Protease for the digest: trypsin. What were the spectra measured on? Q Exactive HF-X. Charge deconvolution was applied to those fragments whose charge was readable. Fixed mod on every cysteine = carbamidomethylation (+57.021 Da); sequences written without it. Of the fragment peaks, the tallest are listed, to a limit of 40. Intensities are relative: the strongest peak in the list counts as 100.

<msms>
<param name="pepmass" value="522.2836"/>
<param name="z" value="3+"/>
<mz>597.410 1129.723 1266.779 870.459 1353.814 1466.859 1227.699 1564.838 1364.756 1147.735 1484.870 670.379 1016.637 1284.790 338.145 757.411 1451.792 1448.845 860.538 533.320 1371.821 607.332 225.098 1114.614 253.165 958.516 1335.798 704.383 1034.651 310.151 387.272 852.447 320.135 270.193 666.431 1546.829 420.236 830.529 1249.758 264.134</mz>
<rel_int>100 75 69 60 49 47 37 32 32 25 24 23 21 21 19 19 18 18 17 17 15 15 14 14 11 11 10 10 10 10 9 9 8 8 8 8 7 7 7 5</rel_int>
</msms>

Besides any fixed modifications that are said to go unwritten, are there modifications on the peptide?
Yes; acetylation on the N-terminus and phosphorylation on S8.

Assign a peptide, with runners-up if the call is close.
[+42.0106]-ASHLRPPS[+79.9663]PLLVR, confident, 99%

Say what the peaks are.
597.410,y5
1129.723,y10-H3PO4
1266.779,y11-H3PO4
870.459,b8-H3PO4
1353.814,y12-H3PO4
1227.699,y10
1564.838,p
1364.756,y11
1016.637,y9-H3PO4
338.145,b3
1451.792,y12
860.538,y8-H3PO4
607.332,b5
225.098,int. SH
1114.614,y9
958.516,y8
704.383,b6
310.151,a3
387.272,y3
320.135,b3-H2O
270.193,int. LR
666.431,y6-H3PO4

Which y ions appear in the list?
y3, y5, y8, y9, y10, y11 and y12.

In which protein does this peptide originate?
E3 ubiquitin-protein ligase DTX3L (DTX3L, Q8TDB6), residues 2 to 14.

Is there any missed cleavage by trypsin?
There are none.